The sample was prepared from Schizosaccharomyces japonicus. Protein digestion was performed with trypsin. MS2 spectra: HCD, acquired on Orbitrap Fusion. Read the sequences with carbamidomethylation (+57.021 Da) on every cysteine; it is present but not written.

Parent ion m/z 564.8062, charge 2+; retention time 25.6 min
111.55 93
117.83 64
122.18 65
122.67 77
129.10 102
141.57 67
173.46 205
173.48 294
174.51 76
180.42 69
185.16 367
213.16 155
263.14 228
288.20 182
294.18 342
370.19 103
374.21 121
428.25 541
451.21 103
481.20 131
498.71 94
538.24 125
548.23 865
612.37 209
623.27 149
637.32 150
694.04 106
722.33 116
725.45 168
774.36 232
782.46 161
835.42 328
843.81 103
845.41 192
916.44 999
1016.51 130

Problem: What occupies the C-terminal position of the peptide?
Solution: Lysine, written K.

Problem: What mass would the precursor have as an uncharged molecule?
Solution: Multiplying (m/z − 1.00728) by 2 gives a neutral mass of 1127.598 Da.

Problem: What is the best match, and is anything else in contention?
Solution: IVAAHVEDFK [99%]

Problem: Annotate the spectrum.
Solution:
  129.10 y1-H2O
  185.16 a2
  213.16 b2
  294.18 y2
  481.20 int(HVED)
  538.24 y4
  637.32 y5
  774.36 y6
  835.42 b8
  845.41 y7
  916.44 y8

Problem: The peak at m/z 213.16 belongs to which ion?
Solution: Identity of m/z 213.16: b2 - the first 2 residues (IV), charge 1+.

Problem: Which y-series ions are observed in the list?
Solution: y2, y4, y5, y6, y7 and y8.

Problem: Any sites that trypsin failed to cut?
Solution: Missed cleavages: none.

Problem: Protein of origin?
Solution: Riboflavin synthase (rib5, B6K2M4), residues 193 to 202.